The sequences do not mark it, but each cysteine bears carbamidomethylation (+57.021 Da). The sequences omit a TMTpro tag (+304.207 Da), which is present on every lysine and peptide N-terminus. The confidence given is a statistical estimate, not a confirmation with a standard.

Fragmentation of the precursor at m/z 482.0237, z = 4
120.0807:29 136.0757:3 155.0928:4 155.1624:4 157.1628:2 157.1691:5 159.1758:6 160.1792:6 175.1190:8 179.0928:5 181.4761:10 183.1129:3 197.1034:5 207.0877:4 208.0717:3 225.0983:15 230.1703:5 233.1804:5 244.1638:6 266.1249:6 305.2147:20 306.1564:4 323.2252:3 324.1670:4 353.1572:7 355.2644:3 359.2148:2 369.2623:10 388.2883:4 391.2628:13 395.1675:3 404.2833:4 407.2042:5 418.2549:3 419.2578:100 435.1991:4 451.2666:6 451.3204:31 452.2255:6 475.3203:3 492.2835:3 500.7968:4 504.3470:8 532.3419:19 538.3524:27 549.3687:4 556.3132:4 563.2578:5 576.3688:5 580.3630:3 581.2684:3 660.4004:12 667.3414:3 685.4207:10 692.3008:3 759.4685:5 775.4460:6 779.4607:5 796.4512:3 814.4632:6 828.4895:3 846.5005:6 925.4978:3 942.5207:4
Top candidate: NIQVSHQEFSK
Confidence in the match: 99%
Theoretical neutral mass: 1924.0664 Da
Mass error: -0.3 ppm
Share of listed intensity explained: 69%
Bond coverage: 10 of 10
Neutral mass: 1924.066 Da
Order not fixed by the main ion series: none
Fragment assignments:
120.0807 imm. F
197.1034 internal SH-CO
207.0877 internal SH-H2O
225.0983 internal SH
266.1249 internal HQ
305.2147 whole tag
306.1564 internal VSH-H2O
324.1670 internal VSH
353.1572 internal SHQ
391.2628 a1
395.1675 internal HQE
419.2578 b1
451.3204 y1
452.2255 internal QVSH
492.2835 b6(2+)
504.3470 a2
532.3419 b2
538.3524 y2
556.3132 b7(2+)
660.4004 b3
685.4207 y3
759.4685 b4
796.4512 y4-H2O
814.4632 y4
828.4895 b5-H2O
846.5005 b5
925.4978 y5-NH3
942.5207 y5

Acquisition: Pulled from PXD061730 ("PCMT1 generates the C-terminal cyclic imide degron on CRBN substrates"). Species in the dataset: Homo sapiens and Mus musculus. Sample details: run type: fraction series; material: hippocampus; tmt channels: wild type and Crbn knockout mice (4 each); fraction: 10. The peptides come from proteins digested with trypsin. These are HCD spectra acquired on Orbitrap Eclipse.